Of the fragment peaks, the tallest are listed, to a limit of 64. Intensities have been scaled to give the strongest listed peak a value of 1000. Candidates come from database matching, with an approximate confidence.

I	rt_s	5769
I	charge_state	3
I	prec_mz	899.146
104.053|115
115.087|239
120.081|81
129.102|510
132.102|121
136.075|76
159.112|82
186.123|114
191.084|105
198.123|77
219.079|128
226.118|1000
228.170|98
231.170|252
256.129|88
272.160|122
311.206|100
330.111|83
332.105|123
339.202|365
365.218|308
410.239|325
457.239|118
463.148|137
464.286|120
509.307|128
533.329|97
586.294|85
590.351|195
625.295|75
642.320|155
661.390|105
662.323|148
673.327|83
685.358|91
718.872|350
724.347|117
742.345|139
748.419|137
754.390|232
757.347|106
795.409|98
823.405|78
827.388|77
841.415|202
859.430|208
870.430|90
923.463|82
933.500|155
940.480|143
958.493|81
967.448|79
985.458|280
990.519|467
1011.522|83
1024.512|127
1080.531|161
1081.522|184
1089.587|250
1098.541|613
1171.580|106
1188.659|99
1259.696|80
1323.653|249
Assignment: SAIGQNADLDLPQIAVVGGQSAGKSSVL
Probability correct: 0.99
Modified residues: none
Molecular formula: C115H195N33O41
Calculated mass: 2694.4188 Da
Cleavages seen: 19 of 27
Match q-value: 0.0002
Neutral mass: 2694.416 Da
Interpreted peaks:
132.10: y(1)
231.17: y(2)
272.16: b(3)
339.20: internal LPQ
410.24: internal PQIA
457.24: b(5)
509.31: internal PQIAV
533.33: y(5)
590.35: y(6)
625.30: b(7)-NH3
642.32: b(7)
661.39: y(7)
748.42: y(8)
757.35: b(8)
870.43: b(9)
933.50: y(10)
967.45: b(10)-H2O
985.46: b(10)
990.52: y(11)
1080.53: b(11)-H2O
1081.52: b(11)-NH3
1089.59: y(12)
1098.54: b(11)
1188.66: y(13)
1259.70: y(14)
1323.65: b(13)
Probable co-eluting peptide: MSEDYFTQAMEVKAF (2+, m/z 898.89): b(2) 219.08, y(3) 365.22, b(4) 463.15, y(4) 464.29, y(7) 795.41, y(8) 923.46, y(9) 1024.51, y(10) 1171.58

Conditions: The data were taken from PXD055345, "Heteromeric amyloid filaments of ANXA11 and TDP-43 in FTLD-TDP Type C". Species sampled: Homo sapiens. Sarkosyl-insoluble filaments were extracted from cortex of individuals with FTLD-TDP Type C and analysed by chymotryptic peptide mass spectrometry. The aim was to identify the proteins that make up the filaments, including ANXA11 together with TDP-43. Runs are STAGE-tip peptide fractions from two individuals. Sample conditions: material: prefrontal cortex, sarkosyl-insoluble filament extract; clinical group: FTLD-TDP type C; extract: sarkosyl-insoluble, chymotrypsin digest; fraction: 1. The proteins had been digested by chymotrypsin. The instrument in this experiment was Q Exactive Plus; ions were fragmented by HCD.